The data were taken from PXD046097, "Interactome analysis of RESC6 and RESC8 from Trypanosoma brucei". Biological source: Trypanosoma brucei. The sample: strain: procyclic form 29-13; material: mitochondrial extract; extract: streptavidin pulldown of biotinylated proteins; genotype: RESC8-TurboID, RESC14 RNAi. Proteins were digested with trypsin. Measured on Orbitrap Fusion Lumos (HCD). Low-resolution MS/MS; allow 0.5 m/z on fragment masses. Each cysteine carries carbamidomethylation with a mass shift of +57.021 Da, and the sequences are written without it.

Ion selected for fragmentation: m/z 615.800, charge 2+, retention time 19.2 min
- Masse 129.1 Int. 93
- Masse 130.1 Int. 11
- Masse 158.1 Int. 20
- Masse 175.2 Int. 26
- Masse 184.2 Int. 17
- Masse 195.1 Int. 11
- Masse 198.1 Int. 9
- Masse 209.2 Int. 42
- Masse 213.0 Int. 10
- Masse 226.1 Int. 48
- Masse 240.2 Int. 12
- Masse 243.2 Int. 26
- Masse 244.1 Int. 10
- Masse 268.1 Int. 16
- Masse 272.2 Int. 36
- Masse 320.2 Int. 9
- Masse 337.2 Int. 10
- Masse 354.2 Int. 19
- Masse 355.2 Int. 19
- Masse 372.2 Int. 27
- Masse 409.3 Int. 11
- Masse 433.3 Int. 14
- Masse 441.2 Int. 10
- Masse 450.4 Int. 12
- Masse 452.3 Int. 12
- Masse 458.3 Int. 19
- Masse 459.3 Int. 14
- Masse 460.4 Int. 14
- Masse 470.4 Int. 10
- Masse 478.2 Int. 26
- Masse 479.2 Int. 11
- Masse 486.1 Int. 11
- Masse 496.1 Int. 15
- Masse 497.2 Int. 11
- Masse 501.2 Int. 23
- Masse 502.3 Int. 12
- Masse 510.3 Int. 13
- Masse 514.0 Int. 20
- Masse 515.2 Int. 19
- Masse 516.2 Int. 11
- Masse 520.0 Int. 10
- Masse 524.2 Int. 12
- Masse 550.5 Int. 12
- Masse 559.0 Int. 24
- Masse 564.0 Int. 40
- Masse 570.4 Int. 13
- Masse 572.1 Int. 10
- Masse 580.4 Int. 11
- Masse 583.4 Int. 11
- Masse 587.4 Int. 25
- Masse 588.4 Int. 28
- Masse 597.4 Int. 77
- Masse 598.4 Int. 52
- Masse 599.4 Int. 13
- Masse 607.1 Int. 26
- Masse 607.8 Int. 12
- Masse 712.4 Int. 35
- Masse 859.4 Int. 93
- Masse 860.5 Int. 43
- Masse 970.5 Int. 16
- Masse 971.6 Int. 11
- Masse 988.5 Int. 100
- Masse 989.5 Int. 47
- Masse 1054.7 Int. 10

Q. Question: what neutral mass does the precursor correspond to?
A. From (m/z − 1.00728) × 2 we get 1229.585 Da.

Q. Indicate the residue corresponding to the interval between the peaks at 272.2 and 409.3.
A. Gap: 137.1 | Match: histidine (H) | Residue mass: 137.1

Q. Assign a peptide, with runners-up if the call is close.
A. NKEFDSTHPR
Certainty: 0.99

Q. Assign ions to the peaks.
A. y1 (175.2), b2-NH3 (226.1), b2 (243.2), y2 (272.2), b3-H2O (354.2), b3-NH3 (355.2), b3 (372.2), y3 (409.3), b4-H2O (501.2), y4 (510.3), y9++ (559.0), y5 (597.4), precursor-H2O++ (607.1), y6 (712.4), y7 (859.4), y7 13C (860.5), y8-H2O (970.5), y8-H2O 13C (971.6), y8 (988.5), y8 13C (989.5)

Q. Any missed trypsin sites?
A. 1: after K2.

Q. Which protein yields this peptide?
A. Enkurin domain-containing protein (TB927.1.990, Q4GZB9), residues 44 to 53.

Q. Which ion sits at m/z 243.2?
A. The peak at m/z 243.2 is b2: the first 2 residues (NK), charge 1+.

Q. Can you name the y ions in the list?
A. y1, y2, y3, y4, y5, y6, y7, y8 and y9.